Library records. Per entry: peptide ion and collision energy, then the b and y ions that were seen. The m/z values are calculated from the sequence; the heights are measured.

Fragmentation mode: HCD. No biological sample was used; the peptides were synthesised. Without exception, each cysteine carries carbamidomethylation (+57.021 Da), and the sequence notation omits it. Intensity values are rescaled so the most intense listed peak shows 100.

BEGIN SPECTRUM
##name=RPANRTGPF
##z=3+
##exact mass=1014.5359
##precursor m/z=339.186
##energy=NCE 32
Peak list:
377.209 [100][b7++] 298.175 [14][b5++] 254.161 [11][b2] 348.699 [9][b6++]
263.139 [7][y2] 325.198 [6][b3] 425.736 [5][b8++] 166.086 [4][y1]
END SPECTRUM

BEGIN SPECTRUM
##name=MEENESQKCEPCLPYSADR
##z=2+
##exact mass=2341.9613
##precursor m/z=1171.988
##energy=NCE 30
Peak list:
1078.499 [100][y9] 708.331 [90][y6] 1367.572 [41][y11] 175.119 [30][y1]
1265.477 [27][b10] 1207.541 [22][y10] 1495.667 [16][y12] 977.425 [14][y16++]
1136.435 [8][b9] 633.218 [8][b5] 821.415 [8][y7] 448.215 [8][y4]
1041.946 [7][y17++] 261.090 [6][b2] 855.882 [6][y14++] 361.183 [6][y3]
1635.645 [6][b13]
END SPECTRUM

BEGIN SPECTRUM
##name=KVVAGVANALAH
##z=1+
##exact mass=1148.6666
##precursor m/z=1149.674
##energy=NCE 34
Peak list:
156.077 [100][y1] 810.483 [91][b9] 227.114 [83][y2] 554.366 [77][b6]
625.403 [73][b7] 923.567 [68][b10] 596.315 [67][y6] 994.604 [66][b11]
739.446 [46][b8] 525.278 [43][y5] 455.298 [39][b5] 340.198 [32][y3]
752.405 [29][y8] 411.235 [28][y4] 398.276 [26][b4] 327.239 [23][b3]
823.442 [23][y9] 922.510 [20][y10] 695.383 [13][y7]
END SPECTRUM

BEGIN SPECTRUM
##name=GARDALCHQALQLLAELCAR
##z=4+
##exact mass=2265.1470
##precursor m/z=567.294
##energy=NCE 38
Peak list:
540.754 [100][b10++] 661.325 [87][b12++] 661.336 [87][y17+++] 719.350 [80][y6]
597.296 [59][b11++] 505.235 [54][b9++] 648.313 [39][y5] 519.271 [37][y4]
717.867 [24][b13++] 406.187 [22][y3] 583.302 [16][b16+++] 832.435 [14][y7]
175.119 [11][y1] 881.405 [10][b8] 441.206 [8][b8++] 584.315 [7][b6]
744.346 [7][b7] 246.156 [6][y2] 774.409 [3][b14++] 945.519 [3][y8]
1009.463 [2][b9] 1193.584 [2][b11] 400.194 [2][b4] 129.066 [2][b2]
260.139 [2][y4++] 337.159 [1][b9+++] 203.597 [1][y3++] 809.928 [1][b15++]
360.838 [1][b10+++] 471.231 [1][b5] 1080.500 [1][b10] 874.449 [1][b16++]
540.288 [1][b15+++]
END SPECTRUM

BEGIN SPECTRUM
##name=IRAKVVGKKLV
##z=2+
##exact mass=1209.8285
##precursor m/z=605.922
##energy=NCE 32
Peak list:
547.382 [100][b10++] 490.840 [71][b9++] 426.793 [43][b8++] 852.578 [39][b8]
359.265 [14][y3] 667.461 [13][b6] 724.483 [9][b7] 980.673 [7][b9]
568.393 [5][b5] 231.170 [5][y2] 270.192 [2][b2]
END SPECTRUM

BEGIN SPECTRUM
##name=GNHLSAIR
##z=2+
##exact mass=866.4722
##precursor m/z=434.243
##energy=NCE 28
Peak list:
348.711 [100][y6++] 446.272 [85][y4] 559.356 [81][y5] 309.131 [44][b3]
422.215 [20][b4] 175.119 [20][y1] 696.415 [13][y6] 405.733 [11][y7++]
359.240 [10][y3] 693.368 [7][b7]
END SPECTRUM

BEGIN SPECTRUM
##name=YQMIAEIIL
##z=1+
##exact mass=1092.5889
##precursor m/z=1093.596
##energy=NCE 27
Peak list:
292.129 [100][b2] 736.333 [90][b6] 849.417 [84][b7] 423.170 [77][b3]
962.502 [39][b8] 536.254 [31][b4] 607.291 [30][b5]
END SPECTRUM

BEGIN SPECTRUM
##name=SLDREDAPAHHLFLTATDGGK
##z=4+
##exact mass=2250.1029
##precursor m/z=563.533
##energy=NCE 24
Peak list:
745.363 [100][b13++] 649.315 [78][y7] 684.336 [62][y19+++] 548.267 [58][y6]
477.230 [46][y5] 671.829 [45][b12++] 732.883 [41][y14++] 716.321 [35][b6]
801.905 [35][b14++] 497.244 [35][b13+++] 615.286 [31][b11++] 488.925 [27][y14+++]
534.939 [26][b14+++] 762.399 [22][y8] 512.604 [22][y15+++] 787.358 [22][b7]
568.622 [16][b15+++] 201.123 [16][b2] 325.161 [15][y7++] 261.156 [13][y3]
394.183 [11][b7++] 478.228 [11][b9++] 376.183 [9][y4] 592.301 [8][b16+++]
648.838 [8][y12++] 147.113 [8][y1] 239.119 [7][y5++] 381.703 [7][y8++]
316.150 [6][b3] 358.664 [5][b6++]
END SPECTRUM

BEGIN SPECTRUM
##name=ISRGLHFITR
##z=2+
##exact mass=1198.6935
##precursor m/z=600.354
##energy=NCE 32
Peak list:
175.119 [100][y1] 843.484 [65][y7] 406.232 [56][b7++] 536.319 [33][y4]
673.378 [30][y5] 664.389 [29][b6] 811.457 [28][b7] 924.541 [27][b8]
332.698 [25][b6++] 1025.589 [24][b9] 201.123 [24][b2] 462.774 [24][b8++]
357.224 [22][b3] 276.167 [17][y2] 786.462 [15][y6] 513.298 [15][b9++]
543.812 [13][y9++] 389.251 [12][y3] 422.245 [9][y7++] 500.296 [8][y8++]
337.193 [7][y5++]
END SPECTRUM

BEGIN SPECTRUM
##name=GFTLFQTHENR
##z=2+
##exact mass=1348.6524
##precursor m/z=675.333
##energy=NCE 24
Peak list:
931.438 [100][y7] 573.289 [76][y9++] 784.370 [74][y6] 306.145 [57][b3]
656.311 [56][y5] 522.765 [41][y8++] 555.263 [38][y4] 932.462 [29][b8]
466.223 [28][y7++] 289.162 [27][y2] 1044.522 [26][y8] 419.229 [19][b4]
418.204 [18][y3] 1145.570 [15][y9] 1061.505 [15][b9] 205.097 [15][b2]
566.297 [11][b5] 646.823 [8][y10++] 175.119 [6][y1] 694.356 [6][b6]
795.404 [6][b7] 1175.548 [5][b10] 392.688 [2][y6++]
END SPECTRUM

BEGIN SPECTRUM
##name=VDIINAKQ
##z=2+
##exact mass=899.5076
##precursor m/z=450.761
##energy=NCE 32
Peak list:
460.251 [100][y4] 573.336 [89][y5] 215.103 [83][b2] 275.171 [72][y2]
801.446 [71][y7] 147.076 [54][y1] 686.420 [50][y6] 346.208 [40][y3]
328.187 [37][b3] 343.713 [3][y6++] 441.271 [2][b4]
END SPECTRUM

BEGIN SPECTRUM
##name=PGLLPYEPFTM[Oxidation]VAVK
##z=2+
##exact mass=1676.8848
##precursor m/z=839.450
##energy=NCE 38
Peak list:
268.166 [100][b3] 155.081 [67][b2] 908.491 [9][y8] 381.250 [8][b4]
1297.650 [4][y11] 147.113 [4][y1] 317.218 [4][y3] 416.287 [4][y4]
246.181 [3][y2] 664.370 [2][y6] 770.408 [2][b7] 563.322 [2][y5]
1037.534 [1][y9] 1200.597 [1][y10] 478.302 [1][b5] 641.366 [1][b6]
649.328 [1][y11++] 1262.613 [1][b11] 811.438 [1][y7] 454.749 [1][y8++]
1014.529 [1][b9]
END SPECTRUM